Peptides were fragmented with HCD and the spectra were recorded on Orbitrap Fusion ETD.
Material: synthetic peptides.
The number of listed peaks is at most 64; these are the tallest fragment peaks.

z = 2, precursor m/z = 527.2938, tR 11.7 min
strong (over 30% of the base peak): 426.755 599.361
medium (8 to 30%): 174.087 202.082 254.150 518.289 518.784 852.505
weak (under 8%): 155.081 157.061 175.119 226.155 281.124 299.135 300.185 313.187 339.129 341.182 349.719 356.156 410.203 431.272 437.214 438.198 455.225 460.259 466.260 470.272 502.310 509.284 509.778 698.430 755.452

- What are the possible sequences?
  NSPGVPAGAKR 99%

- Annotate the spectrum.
  175.12: y1
431.27: y4
502.31: y5
599.36: y6
300.19: y6++
698.43: y7
349.72: y7++
755.45: y8
852.51: y9
426.76: y9++
470.27: y10++
202.08: b2
299.14: b3
356.16: b4
455.23: b5
281.12: b3-H2O
339.13: b4-NH3
437.21: b5-H2O
438.20: b5-NH3
174.09: a2
518.29: precursor-H2O++
518.78: precursor-NH3++
155.08: int PG
254.15: int PGV
341.18: int SPGV

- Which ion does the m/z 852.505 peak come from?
  m/z 852.505 = y9; the last 9 residues (PGVPAGAKR), charge 1+.

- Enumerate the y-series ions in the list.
  y1, y4, y5, y6, y7, y8, y9 and y10.

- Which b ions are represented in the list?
  b2, b3, b4 and b5.